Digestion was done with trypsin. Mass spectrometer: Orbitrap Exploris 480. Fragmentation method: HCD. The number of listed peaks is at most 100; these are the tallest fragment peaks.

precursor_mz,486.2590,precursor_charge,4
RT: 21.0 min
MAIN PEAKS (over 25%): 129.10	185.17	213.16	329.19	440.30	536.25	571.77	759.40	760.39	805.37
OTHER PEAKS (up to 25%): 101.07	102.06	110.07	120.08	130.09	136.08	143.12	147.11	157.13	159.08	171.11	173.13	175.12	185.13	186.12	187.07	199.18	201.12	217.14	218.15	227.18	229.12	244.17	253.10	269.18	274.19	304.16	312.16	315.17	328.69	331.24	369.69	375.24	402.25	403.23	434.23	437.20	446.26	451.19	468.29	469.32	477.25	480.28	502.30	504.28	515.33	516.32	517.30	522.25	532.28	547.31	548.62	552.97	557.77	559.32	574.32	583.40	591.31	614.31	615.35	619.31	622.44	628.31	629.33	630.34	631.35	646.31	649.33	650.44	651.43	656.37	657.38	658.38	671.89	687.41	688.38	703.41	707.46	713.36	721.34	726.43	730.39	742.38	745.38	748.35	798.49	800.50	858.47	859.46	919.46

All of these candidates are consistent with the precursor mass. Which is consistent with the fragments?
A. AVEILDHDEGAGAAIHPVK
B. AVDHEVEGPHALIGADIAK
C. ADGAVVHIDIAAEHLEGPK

B, that is, AVDHEVEGPHALIGADIAK. Matched b and y ions per candidate: 3 for A, 14 for B and 4 for C.

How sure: confident, 99%
Ions assigned:
147.11 y1
218.15 y2
331.24 y3
446.26 y4
517.30 y5
574.32 y6
687.41 y7
552.97 y16^3
591.31 y17^3
171.11 b2
536.25 b10^2
571.77 b11^2
628.31 b12^2
713.36 b14^2
129.10 y1-18
130.09 y1-17
201.12 y2-17
619.31 b12-18^2
143.12 a2
102.06 Imm-E
110.07 Imm-H
Another precursor seems to contribute: GKVIALTNPGVEVR, 3+, precursor 484.96. Ions: y1 175.12, b2 186.12, y2 274.19, y3 403.23, b5 469.32, y4 502.30, y5 559.32, y6 656.37